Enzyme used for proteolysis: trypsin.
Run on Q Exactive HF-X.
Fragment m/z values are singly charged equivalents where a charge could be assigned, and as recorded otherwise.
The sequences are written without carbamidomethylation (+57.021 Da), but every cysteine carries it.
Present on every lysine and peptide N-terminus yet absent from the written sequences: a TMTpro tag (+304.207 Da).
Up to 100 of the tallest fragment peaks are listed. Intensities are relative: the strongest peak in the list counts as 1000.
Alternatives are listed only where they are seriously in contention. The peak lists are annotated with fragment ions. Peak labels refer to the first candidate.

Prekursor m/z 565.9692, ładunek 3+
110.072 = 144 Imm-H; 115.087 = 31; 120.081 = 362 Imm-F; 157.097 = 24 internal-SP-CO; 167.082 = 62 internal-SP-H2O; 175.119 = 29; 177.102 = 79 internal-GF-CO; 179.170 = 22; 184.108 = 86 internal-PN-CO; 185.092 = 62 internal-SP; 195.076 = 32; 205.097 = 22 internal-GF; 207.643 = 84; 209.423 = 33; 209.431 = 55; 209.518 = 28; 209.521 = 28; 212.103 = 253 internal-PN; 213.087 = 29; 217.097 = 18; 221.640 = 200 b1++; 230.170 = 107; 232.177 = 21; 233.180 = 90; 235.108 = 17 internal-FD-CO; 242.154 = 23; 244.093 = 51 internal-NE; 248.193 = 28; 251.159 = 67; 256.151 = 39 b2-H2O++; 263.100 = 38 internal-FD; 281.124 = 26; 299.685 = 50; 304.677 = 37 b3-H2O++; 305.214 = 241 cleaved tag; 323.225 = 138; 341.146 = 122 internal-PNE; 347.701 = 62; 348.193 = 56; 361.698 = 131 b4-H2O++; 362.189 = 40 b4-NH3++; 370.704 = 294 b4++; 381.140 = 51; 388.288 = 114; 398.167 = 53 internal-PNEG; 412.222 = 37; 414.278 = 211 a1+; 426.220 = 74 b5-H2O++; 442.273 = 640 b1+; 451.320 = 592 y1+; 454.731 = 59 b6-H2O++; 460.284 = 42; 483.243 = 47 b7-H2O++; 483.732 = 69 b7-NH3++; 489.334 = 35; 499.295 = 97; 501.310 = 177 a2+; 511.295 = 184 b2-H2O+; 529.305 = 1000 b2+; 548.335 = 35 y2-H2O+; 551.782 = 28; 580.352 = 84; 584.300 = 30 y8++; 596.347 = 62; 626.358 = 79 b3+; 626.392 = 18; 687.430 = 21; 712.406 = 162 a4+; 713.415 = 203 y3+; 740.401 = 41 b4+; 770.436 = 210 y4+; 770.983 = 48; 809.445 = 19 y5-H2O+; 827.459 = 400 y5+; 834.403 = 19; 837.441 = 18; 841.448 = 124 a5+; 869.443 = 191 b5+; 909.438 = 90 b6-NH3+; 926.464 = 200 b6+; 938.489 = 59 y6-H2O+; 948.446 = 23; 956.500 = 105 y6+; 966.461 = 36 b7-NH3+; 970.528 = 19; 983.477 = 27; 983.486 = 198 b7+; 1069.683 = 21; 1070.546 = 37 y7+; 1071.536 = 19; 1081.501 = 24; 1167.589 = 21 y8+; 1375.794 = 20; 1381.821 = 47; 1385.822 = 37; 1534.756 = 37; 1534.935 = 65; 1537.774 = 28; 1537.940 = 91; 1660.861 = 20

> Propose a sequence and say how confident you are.
HSPNEGGFDK [very high, 99%]

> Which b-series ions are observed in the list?
b1, b2, b3, b4, b5, b6 and b7.